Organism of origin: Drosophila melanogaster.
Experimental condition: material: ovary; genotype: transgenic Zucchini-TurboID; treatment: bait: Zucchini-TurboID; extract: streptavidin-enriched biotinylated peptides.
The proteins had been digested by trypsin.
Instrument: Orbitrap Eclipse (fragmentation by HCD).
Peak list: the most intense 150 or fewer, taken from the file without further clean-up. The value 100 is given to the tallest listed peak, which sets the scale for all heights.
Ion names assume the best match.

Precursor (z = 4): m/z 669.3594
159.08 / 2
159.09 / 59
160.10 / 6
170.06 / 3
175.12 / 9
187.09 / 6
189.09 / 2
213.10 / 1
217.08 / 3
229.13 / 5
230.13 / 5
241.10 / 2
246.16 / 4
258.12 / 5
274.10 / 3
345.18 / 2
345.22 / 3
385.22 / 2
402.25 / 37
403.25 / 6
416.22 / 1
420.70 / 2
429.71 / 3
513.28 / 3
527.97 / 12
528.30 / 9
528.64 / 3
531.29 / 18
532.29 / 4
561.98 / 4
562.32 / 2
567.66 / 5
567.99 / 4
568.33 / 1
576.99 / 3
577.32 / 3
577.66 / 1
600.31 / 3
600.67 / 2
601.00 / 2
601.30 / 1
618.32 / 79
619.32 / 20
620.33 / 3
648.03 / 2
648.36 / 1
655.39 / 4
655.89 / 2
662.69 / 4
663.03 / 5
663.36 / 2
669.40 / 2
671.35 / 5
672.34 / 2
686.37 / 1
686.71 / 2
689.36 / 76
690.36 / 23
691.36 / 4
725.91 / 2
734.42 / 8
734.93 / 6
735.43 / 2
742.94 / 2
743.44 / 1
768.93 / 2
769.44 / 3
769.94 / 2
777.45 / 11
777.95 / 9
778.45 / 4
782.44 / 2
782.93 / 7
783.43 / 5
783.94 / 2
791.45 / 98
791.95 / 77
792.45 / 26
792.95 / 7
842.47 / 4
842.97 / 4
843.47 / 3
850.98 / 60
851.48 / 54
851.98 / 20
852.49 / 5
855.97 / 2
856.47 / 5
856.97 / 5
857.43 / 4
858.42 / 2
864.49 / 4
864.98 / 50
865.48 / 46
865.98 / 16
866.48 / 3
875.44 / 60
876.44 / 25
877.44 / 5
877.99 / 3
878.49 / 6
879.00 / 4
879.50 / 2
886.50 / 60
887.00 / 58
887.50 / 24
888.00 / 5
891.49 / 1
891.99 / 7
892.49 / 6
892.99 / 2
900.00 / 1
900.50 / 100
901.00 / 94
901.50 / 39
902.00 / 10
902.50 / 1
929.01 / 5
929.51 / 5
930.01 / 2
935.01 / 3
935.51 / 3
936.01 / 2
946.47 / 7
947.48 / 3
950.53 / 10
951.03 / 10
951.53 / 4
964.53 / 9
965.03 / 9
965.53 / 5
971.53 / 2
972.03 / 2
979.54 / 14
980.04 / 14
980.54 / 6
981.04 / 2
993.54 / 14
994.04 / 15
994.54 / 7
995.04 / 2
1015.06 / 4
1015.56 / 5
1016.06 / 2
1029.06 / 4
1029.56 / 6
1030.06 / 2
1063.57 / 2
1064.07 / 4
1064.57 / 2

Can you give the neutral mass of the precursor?
First m/z − 1.00728, then × 4: 2673.408 Da.

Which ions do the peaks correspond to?
175.12: y1 +R, 246.16: y2 +A, 345.22: y3 +V, 402.25: y4 +G, 531.29: y5 +E, 618.32: y6 +S, 689.36: y7 +A, 875.44: y8 +W, 946.47: y9 +A, 782.44: y21 3+, 655.39: b12 2+, 734.42: b14 2+ +TG, 791.45: b15 2+ +N, 527.97: b15 3+, 864.98: b16 2+ +F, 576.99: b16 3+, 900.50: b17 2+ +A, 600.67: b17 3+, 993.54: b18 2+ +W, 662.69: b18 3+, 1029.06: b19 2+ +A, 686.37: b19 3+, 229.13: y2-NH3, 385.22: y4-NH3, 513.28: y5-H2O, 600.31: y6-H2O, 601.30: y6-NH3, 671.35: y7-H2O, 857.43: y8-H2O, 429.71: y8-NH3 2+, 725.91: b14-NH3 2+, 782.93: b15-NH3 2+, 855.97: b16-H2O 2+, 856.47: b16-NH3 2+, 891.49: b17-H2O 2+, 891.99: b17-NH3 2+, 1063.57: b20-H2O 2+, 1064.07: b20-NH3 2+, 159.08: internal-TG, 189.09: internal-SE-CO, 217.08: internal-SE, 230.13: internal-AW-CO, 258.12: internal-AW, 274.10: internal-SEG, 159.09: immonium W, 160.10: immonium W iso1, 403.25: y4 iso1, 528.30: b15 3+ iso1, 528.64: b15 3+ iso2, 532.29: y5 iso1, 577.32: b16 3+ iso1, 577.66: b16 3+ iso2, 601.00: b17 3+ iso1, 619.32: y6 iso1, 620.33: y6 iso2, 655.89: b12 2+ iso1, 663.03: b18 3+ iso1, 663.36: b18 3+ iso2, 686.71: b19 3+ iso1, 690.36: y7 iso1, 691.36: y7 iso2, 734.93: b14 2+ iso1, 735.43: b14 2+ iso2, 783.43: b15-NH3 2+ iso1, 783.94: b15-NH3 2+ iso2, 791.95: b15 2+ iso1, 792.45: b15 2+ iso2, 792.95: b15 2+ iso3, 856.97: b16-NH3 2+ iso1, 858.42: y8-H2O iso1, 865.48: b16 2+ iso1, 865.98: b16 2+ iso2, 866.48: b16 2+ iso3, 876.44: y8 iso1, 877.44: y8 iso2, 892.49: b17-NH3 2+ iso1, 892.99: b17-NH3 2+ iso2, 901.00: b17 2+ iso1, 901.50: b17 2+ iso2, 902.00: b17 2+ iso3, 947.48: y9 iso1, 994.04: b18 2+ iso1, 994.54: b18 2+ iso2, 995.04: b18 2+ iso3, 1029.56: b19 2+ iso1, 1030.06: b19 2+ iso2, 1064.57: b20-NH3 2+ iso1

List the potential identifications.
1) GGNTKLRALRLETGNFAWASEGVAR, high

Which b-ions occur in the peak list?
b12, b14, b15, b16, b17, b18 and b19.

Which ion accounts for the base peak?
The peak at m/z 900.50 is the ion b17 2+, which here means the first 17 residues (GGNTKLRALRLETGNFA), charge 2+.

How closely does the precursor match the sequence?
m/z (calc) = 669.3598; error = -0.5 ppm.

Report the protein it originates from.
Small ribosomal subunit protein eS8 (RpS8, Q8MLY8), residues 50 to 74.